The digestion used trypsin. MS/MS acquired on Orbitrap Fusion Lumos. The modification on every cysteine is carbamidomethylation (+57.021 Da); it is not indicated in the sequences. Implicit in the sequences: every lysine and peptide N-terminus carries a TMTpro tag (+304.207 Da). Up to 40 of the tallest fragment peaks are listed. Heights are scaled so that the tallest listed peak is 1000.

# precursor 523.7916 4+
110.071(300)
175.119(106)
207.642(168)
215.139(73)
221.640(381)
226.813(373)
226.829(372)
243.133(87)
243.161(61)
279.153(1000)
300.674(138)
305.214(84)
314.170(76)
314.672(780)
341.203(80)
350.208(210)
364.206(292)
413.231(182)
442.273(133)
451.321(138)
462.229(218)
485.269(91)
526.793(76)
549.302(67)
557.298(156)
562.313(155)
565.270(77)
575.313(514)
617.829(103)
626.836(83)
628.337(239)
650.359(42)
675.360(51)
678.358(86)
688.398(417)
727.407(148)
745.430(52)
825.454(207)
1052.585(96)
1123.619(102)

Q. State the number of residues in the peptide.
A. 17 residues long.

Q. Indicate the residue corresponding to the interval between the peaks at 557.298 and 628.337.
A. The match is alanine (A): gap 71.039, residue mass 71.037.

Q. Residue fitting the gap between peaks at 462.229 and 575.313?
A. Gap: 113.084 | Match: leucine or isoleucine (L/I) | Residue mass: 113.084

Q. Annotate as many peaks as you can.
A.
279.153,b2++
314.672,b3++
575.313,y5+
688.398,y6+
221.640,b1++
110.071,immonium H
364.206,b4++
628.337,b3+
462.229,y4+
825.454,y7+
413.231,y7++
557.298,b2+
562.313,y11++
727.407,b4+
442.273,b1+
175.119,y1+
617.829,y12-H2O++
1123.619,y11+
1052.585,y10+
485.269,b6++
243.133,internal-LE
305.214,whole tag
626.836,y12++
314.170,internal-LEA
526.793,y10++
215.139,internal-LE-CO
549.302,b8++

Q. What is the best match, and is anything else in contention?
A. HDAVLEAGGLHIIGTER
Conf.: 0.99

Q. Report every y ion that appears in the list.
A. y1, y4, y5, y6, y7, y10, y11 and y12.

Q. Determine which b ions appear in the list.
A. b1, b2, b3, b4, b6 and b8.

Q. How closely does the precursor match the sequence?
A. The m/z should be 523.7922 in theory, so the error is -1.2 ppm.